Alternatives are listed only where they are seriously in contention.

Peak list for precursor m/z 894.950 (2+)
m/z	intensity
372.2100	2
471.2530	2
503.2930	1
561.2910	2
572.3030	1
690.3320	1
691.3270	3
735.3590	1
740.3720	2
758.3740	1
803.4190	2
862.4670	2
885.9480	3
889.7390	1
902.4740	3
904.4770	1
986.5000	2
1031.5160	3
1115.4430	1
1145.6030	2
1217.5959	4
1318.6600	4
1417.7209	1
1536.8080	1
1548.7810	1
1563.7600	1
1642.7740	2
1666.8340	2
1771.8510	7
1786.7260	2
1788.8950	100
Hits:
  NKEVTWEVLEGEVEK, 99%
Chemical formula: C79H125N19O28 | Calculated monoisotopic mass: 1787.8941 Da | Intensity explained: 83% | Bond coverage: 9 of 14 | Source protein: Lupus La protein (SSB, P05455)
Peak identities:
1788.8950 → prec
1318.6600 → y11
1217.5959 → y10
1031.5160 → y9
902.4740 → y8
885.9480 → prec-H2O(2+)
803.4190 → y7
561.2910 → y5
740.3720 → b6-H2O
471.2530 → b4
986.5000 → b8
1642.7740 → b14
1417.7209 → y12
690.3320 → y6
758.3740 → b6
572.3030 → b5

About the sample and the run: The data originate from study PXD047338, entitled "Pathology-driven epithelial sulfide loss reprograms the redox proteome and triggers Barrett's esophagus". The biological source of the sample is Homo sapiens. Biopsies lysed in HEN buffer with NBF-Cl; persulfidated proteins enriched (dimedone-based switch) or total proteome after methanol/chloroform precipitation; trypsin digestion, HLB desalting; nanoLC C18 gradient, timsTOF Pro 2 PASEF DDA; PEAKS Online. Proteins were proteolysed with trypsin. The peptides were measured on timsTOF Pro 2.